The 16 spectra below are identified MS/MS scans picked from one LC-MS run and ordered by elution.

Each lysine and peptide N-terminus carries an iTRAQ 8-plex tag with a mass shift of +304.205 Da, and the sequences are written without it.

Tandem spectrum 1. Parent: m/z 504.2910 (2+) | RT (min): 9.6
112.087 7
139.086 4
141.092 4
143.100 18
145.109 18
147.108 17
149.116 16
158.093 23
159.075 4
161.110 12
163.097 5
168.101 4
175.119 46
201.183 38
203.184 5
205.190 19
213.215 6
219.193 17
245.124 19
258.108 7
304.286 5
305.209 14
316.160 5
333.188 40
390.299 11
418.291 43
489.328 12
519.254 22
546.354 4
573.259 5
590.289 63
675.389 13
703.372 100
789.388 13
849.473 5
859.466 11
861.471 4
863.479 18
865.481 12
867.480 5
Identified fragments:
  175.119 y1 +R
  333.188 y3 +AS
  519.254 y5 +GE
  590.289 y6 +A
  418.291 b1 +I
  489.328 b2 +A
  546.354 b3 +G
  675.389 b4 +E
  158.093 y1-NH3
  245.124 y2-NH3
  316.160 y3-NH3
  573.259 y6-NH3
  390.299 a1
  159.075 internal-AS
  258.108 internal-AGE
  112.087 immonium R-NH3
Peptide call: IAGEASR
Conf.: highly likely
Next best: LAGEASR (less likely)
These differ only by I and L, which have the same mass.
Modified residues: only the fixed ones; Explained intensity: 47%; Backbone bonds with an ion: 5 of 6; Measured neutral mass: 1006.567 Da; Residues whose order the peaks leave open: A5-S6

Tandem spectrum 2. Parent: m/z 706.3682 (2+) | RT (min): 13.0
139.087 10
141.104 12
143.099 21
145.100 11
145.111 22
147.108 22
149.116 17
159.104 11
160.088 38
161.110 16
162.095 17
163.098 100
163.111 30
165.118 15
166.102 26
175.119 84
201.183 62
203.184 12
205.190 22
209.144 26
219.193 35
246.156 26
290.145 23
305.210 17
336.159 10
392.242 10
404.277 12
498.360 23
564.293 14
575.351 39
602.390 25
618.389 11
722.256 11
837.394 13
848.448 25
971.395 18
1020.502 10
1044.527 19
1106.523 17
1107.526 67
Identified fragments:
  175.119 y1 +R
  575.351 y5
  848.448 y8 +ASD
  1020.502 y10 +GD
  392.242 b1 +S
  564.293 b3 +GD
  837.394 b6 +ASD
  1106.523 b9-H2O
Peptide call: SGDASDSTVLR
Conf.: highly likely
Modified residues: only the fixed ones; Explained intensity: 21%; Backbone bonds with an ion: 4 of 10; From protein: Fas (TNFRSF6) associated factor 1 (A0A3Q1FLB1); Measured neutral mass: 1410.722 Da; Residues whose order the peaks leave open: G2-D3, A4-D6, S7-L10

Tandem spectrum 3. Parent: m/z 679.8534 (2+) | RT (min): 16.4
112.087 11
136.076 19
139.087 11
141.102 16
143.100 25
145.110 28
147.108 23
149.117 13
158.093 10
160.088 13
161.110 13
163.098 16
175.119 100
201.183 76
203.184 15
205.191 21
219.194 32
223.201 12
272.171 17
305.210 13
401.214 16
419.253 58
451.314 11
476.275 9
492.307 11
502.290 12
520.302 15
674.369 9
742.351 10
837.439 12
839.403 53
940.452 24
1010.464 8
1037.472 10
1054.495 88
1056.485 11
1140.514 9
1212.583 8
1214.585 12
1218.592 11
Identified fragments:
  175.119 y1 +R
  742.351 y6
  839.403 y7 +P
  940.452 y8 +T
  419.253 b1 +N
  520.302 b2 +T
  837.439 b5 +PGY
  158.093 y1-NH3
  502.290 b2-H2O
  492.307 a2
  112.087 immonium R-NH3
  136.076 immonium Y
  305.210 tag ion
Peptide call: NTPGYFAER
Conf.: almost certain
Modified residues: only the fixed ones; Explained intensity: 40%; Backbone bonds with an ion: 5 of 8; Measured neutral mass: 1357.692 Da; Residues whose order the peaks leave open: G4-Y5, F6-E8

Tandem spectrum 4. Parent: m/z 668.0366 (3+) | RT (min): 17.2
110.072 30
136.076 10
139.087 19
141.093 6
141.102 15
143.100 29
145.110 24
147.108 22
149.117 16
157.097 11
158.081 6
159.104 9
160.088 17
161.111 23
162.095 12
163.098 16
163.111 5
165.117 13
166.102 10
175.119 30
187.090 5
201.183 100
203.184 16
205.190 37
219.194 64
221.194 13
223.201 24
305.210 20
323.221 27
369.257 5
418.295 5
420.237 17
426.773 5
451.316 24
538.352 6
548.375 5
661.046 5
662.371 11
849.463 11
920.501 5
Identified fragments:
  175.119 y1 +R
  420.237 b1 +D
  426.773 b2 2+ +K
  662.371 b6 2+
  136.076 immonium Y
  305.210 tag ion
Peptide call: DKVNEEVYIER
Conf.: highly likely
Modified residues: only the fixed ones; Explained intensity: 13%; Backbone bonds with an ion: 4 of 10; Measured neutral mass: 2001.088 Da; Residues whose order the peaks leave open: V3-E6, V7-E10

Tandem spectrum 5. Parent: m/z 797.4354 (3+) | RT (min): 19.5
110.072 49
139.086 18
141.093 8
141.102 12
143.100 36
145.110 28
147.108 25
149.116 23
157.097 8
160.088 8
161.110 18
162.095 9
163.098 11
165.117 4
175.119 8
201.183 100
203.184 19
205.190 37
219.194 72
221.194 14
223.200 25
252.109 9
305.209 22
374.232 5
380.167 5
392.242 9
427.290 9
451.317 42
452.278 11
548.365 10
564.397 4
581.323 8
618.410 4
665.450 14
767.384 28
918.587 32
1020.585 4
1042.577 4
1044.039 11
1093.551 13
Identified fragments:
  451.317 y1 +K
  564.397 y2 +L
  665.450 y3 +T
  918.587 y6 +PGV
  452.278 b1 +F
  581.323 b2 +E
  767.384 b4 +GE
  1093.551 b7 +PTQ
  380.167 internal-QHN
  110.072 immonium H
  305.209 tag ion
Peptide call: FEGEPTQHNQPGVTLK
Conf.: almost certain
Modified residues: only the fixed ones; Explained intensity: 29%; Backbone bonds with an ion: 8 of 15; Measured neutral mass: 2389.284 Da; Residues whose order the peaks leave open: G3-E4, P5-Q7, H8-Q10, P11-V13

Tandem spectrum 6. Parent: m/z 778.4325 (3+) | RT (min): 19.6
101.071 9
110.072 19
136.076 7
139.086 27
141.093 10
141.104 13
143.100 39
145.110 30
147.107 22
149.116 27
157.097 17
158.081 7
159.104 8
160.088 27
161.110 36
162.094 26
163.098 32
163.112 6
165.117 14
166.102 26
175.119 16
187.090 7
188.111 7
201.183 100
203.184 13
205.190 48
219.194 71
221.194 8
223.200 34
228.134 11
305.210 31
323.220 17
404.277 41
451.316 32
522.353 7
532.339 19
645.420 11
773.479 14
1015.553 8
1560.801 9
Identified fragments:
  451.316 y1 +K
  1560.801 y11
  404.277 b1 +V
  532.339 b2 +Q
  645.420 b3 +I
  773.479 b4 +Q
  101.071 immonium Q
  305.210 tag ion
Peptide call: VQIQPESDLPREGEK
Conf.: highly likely
Modified residues: only the fixed ones; Explained intensity: 18%; Backbone bonds with an ion: 5 of 14; From protein: Cell adhesion molecule 3 (A0A3Q1EFJ7); Measured neutral mass: 2332.276 Da; Residues whose order the peaks leave open: P5-E14

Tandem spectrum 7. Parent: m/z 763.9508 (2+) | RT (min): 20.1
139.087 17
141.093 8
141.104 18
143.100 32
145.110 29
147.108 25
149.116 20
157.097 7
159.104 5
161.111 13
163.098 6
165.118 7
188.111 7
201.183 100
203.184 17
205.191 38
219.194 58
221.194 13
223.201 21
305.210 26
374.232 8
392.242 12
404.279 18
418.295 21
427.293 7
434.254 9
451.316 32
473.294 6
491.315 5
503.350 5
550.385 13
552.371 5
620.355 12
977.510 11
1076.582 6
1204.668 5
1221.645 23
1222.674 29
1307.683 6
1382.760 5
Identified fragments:
  451.316 y1 +K
  550.385 y2 +V
  392.242 b1 +S
  491.315 b2 +V
  620.355 b3 +E
  977.510 b6 +LED
  1076.582 b7 +V
  473.294 b2-H2O
  305.210 tag ion
Peptide call: SVELEDVK
Conf.: highly likely
Modified residues: only the fixed ones; Explained intensity: 17%; Backbone bonds with an ion: 5 of 7; Measured neutral mass: 1525.887 Da; Residues whose order the peaks leave open: L4-D6

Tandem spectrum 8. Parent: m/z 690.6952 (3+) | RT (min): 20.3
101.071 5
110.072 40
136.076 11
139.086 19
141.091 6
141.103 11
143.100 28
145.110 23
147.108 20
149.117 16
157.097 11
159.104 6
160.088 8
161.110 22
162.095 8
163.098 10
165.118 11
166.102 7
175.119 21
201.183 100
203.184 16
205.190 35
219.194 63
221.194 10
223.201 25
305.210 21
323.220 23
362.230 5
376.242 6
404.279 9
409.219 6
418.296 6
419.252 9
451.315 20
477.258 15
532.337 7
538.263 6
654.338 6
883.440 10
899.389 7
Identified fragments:
  175.119 y1 +R
  409.219 y3 +FS
  538.263 y4 +E
  899.389 y7 +MTE
  362.230 b1 +G
  477.258 b2 +D
  136.076 immonium Y
  305.210 tag ion
Peptide call: GDKYVMTEEFSR
Conf.: highly likely
Modified residues: only the fixed ones; Explained intensity: 13%; Backbone bonds with an ion: 6 of 11; From protein: Protein disulfide-isomerase (A0A3Q1H9U4); Measured neutral mass: 2069.064 Da; Residues whose order the peaks leave open: K3-V5, M6-E8, F10-S11

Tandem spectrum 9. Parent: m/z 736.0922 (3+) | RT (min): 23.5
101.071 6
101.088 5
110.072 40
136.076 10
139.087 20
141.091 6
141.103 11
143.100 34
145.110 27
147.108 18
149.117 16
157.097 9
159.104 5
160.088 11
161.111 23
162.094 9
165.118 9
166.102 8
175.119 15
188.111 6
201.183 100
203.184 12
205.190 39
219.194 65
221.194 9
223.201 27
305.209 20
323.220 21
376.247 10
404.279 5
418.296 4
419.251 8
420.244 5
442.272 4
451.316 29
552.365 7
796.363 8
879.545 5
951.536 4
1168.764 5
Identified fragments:
  451.316 y1 +K
  552.365 y2 +T
  879.545 y5 +VEV
  419.251 b1 +N
  796.363 b4 +MMD
  305.209 tag ion
Peptide call: NMMDKVVEVTK
Conf.: highly likely
Modified residues: only the fixed ones; Explained intensity: 11%; Backbone bonds with an ion: 5 of 10; Measured neutral mass: 2205.255 Da; Residues whose order the peaks leave open: M2-D4, K5-V6, V7-V9

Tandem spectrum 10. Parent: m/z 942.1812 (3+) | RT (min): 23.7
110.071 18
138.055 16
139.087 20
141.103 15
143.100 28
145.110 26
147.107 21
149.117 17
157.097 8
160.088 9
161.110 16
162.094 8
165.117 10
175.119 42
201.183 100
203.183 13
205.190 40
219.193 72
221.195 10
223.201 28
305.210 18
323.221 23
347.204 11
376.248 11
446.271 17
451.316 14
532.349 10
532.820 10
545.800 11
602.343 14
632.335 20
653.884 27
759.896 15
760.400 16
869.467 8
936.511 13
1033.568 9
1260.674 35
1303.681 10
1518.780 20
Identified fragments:
  175.119 y1 +R
  347.204 y3 +TA
  446.271 y4 +V
  632.335 y6 +GE
  532.820 y7 2+ +K
  653.884 y9 2+ +IE
  376.248 b1 +A
  532.349 b2 +R
  1033.568 b6
  545.800 b7 2+ +G
  602.343 b8 2+ +L
  1518.780 b11 +AED
  759.896 b11 2+
  936.511 precursor-NH3 3+
  305.210 tag ion
  760.400 b11 2+ isotope
Peptide call: ARPFQEGLAEDIEKGEVTAR
Conf.: almost certain
Modified residues: only the fixed ones; Explained intensity: 32%; Backbone bonds with an ion: 11 of 19; From protein: Eukaryotic translation elongation factor 2 (A0A3Q1G5K9); Measured neutral mass: 2823.522 Da; Residues whose order the peaks leave open: P3-E6, A9-D11, I12-E13, G15-E16, T18-A19

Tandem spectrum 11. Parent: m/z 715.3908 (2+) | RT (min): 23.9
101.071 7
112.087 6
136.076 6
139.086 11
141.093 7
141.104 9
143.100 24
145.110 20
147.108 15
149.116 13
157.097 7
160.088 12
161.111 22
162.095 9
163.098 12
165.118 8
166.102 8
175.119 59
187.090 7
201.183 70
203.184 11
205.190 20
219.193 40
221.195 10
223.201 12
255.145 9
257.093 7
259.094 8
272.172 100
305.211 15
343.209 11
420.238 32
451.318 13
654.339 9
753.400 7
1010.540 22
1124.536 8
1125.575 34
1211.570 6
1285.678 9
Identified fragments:
  175.119 y1 +R
  1010.540 y8
  420.238 b1 +D
  654.339 b3 +YA
  753.400 b4 +V
  101.071 immonium Q
  112.087 immonium R-NH3
  136.076 immonium Y
  305.211 tag ion
Peptide call: DYAVQQFVR
Conf.: almost certain
Modified residues: only the fixed ones; Explained intensity: 23%; Backbone bonds with an ion: 4 of 8; From protein: Isobutyryl-CoA dehydrogenase, mitochondrial (A0A3Q1GN86); Measured neutral mass: 1428.767 Da; Residues whose order the peaks leave open: Y2-A3, Q5-V8

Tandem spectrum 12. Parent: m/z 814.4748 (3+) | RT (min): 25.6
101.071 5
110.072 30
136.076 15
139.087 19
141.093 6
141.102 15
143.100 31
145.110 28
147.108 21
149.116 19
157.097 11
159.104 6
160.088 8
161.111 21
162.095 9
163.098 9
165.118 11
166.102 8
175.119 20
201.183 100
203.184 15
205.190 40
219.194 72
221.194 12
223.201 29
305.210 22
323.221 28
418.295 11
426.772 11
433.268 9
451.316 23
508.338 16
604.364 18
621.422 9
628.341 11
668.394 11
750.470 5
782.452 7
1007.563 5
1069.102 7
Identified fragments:
  451.316 y1 +K
  508.338 y2 +G
  621.422 y3 +L
  750.470 y4 +E
  1007.563 y6 +EQ
  433.268 b1 +Q
  604.364 b5 2+
  668.394 b6 2+ +Q
  782.452 b8 2+ +VE
  101.071 immonium Q
  305.210 tag ion
Peptide call: QNKLDQVEQELGK
Conf.: highly likely
Modified residues: only the fixed ones; Explained intensity: 17%; Backbone bonds with an ion: 9 of 12; Measured neutral mass: 2440.403 Da; Residues whose order the peaks leave open: N2-D5

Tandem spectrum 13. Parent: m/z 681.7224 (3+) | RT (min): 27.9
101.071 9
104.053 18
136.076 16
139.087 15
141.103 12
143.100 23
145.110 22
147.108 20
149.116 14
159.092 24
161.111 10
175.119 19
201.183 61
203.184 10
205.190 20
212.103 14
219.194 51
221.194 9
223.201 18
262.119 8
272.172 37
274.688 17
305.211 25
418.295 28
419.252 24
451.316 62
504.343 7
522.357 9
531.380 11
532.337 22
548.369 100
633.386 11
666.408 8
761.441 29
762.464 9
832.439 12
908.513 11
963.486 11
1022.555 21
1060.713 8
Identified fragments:
  451.316 y1 +K
  548.369 y2 +P
  274.688 y2 2+
  419.252 b1 +N
  532.337 b2 +L
  633.386 b3 +T
  761.441 b4 +Q
  908.513 b5 +F
  1022.555 b6 +N
  504.343 a2
  101.071 immonium Q
  104.053 immonium M
  305.211 tag ion
Peptide call: NLTQFNMQTLPK
Conf.: almost certain
Modified residues: only the fixed ones; Explained intensity: 42%; Backbone bonds with an ion: 8 of 11; From protein: Eukaryotic translation initiation factor 3 subunit D (EIF3D, A0A3Q1ED61); Measured neutral mass: 2042.145 Da; Residues whose order the peaks leave open: M7-L10

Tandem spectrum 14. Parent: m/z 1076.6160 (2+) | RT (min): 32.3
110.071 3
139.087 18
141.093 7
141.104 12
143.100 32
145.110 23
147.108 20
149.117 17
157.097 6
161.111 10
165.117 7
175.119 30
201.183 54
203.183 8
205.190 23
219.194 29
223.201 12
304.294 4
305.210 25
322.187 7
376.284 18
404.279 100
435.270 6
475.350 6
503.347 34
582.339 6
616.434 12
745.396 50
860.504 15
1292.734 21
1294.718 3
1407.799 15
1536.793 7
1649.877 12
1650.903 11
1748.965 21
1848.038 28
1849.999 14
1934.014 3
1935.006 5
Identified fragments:
  175.119 y1 +R
  322.187 y2 +F
  435.270 y3 +L
  582.339 y4 +F
  745.396 y5 +Y
  1292.734 y7 +KD
  1536.793 y9 +ED
  1649.877 y10 +L
  1748.965 y11 +V
  404.279 b1 +V
  503.347 b2 +V
  616.434 b3 +L
  860.504 b5 +ED
  376.284 a1
  475.350 a2
  305.210 tag ion
Peptide call: VVLEDKDYFLFR
Conf.: almost certain
Modified residues: only the fixed ones; Explained intensity: 50%; Backbone bonds with an ion: 9 of 11; From protein: 10 kDa heat shock protein, mitochondrial (A0A3Q1GLG1); Measured neutral mass: 2151.217 Da; Residues whose order the peaks leave open: E4-D5, K6-D7

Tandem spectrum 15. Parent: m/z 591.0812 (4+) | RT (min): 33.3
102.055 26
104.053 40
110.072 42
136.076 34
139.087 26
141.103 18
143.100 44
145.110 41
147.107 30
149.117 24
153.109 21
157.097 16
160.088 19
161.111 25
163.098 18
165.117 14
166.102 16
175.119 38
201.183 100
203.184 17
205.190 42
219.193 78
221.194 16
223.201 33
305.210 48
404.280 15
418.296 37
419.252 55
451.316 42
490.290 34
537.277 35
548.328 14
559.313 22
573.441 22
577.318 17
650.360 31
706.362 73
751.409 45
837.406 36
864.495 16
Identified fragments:
  175.119 y1 +R
  537.277 y4 +TFN
  650.360 y5 +L
  751.409 y6 +T
  864.495 y7 +L
  419.252 b1 +N
  490.290 b2 +A
  577.318 b3 +S
  706.362 b4 +E
  837.406 b5 +M
  559.313 b3-H2O
  102.055 immonium E
  104.053 immonium M
  305.210 tag ion
Peptide call: NASEMIDKLTLTFNR
Conf.: almost certain
Modified residues: only the fixed ones; Explained intensity: 39%; Backbone bonds with an ion: 10 of 14; From protein: ATP synthase subunit gamma (A0A3Q1FEA9); Measured neutral mass: 2360.296 Da; Residues whose order the peaks leave open: I6-K8, T12-N14

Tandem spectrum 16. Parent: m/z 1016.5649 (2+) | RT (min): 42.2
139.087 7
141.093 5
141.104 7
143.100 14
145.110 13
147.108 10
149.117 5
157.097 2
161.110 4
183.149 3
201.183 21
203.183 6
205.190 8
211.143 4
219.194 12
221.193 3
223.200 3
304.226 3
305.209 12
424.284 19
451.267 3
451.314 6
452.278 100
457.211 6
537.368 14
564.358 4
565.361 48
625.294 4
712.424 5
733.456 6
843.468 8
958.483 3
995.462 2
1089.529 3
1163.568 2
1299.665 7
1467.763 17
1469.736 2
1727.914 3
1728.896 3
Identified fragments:
  451.314 y1 +K
  712.424 y3 +FN
  843.468 y4 +M
  958.483 y5 +D
  1089.529 y6 +M
  1299.665 y8 +PL
  452.278 b1 +F
  565.361 b2 +I
  733.456 b4 +PA
  1467.763 b10
  424.284 a1
  537.368 a2
  183.149 internal-IP-CO
  211.143 internal-IP
  457.211 internal-PLMD
  625.294 internal-PAPLMD
  305.209 tag ion
Peptide call: FIPAPLMDMFNK
Conf.: almost certain
Modified residues: only the fixed ones; Explained intensity: 65%; Backbone bonds with an ion: 9 of 11; From protein: Complexin-1 (CPLX1, A0A3Q1ENJ0); Measured neutral mass: 2031.115 Da; Residues whose order the peaks leave open: P3-A4, P5-L6

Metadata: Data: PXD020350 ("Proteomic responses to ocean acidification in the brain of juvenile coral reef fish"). The sample was taken from Acanthochromis polyacanthus. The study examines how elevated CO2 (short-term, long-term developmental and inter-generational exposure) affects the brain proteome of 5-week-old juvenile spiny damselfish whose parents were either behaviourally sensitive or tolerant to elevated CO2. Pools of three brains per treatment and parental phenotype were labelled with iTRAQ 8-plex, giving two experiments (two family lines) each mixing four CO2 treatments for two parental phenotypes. Sample details: material: whole brain; time: juvenile, 5 weeks old; extract: protein, tryptic peptides, SCX fractionated; mixed channels: control and elevated CO2 (short-term, long-term, inter-generational) for sensitive and tolerant parental phenotypes. Cleavage enzyme: trypsin. The instrument in this experiment was Q Exactive HF.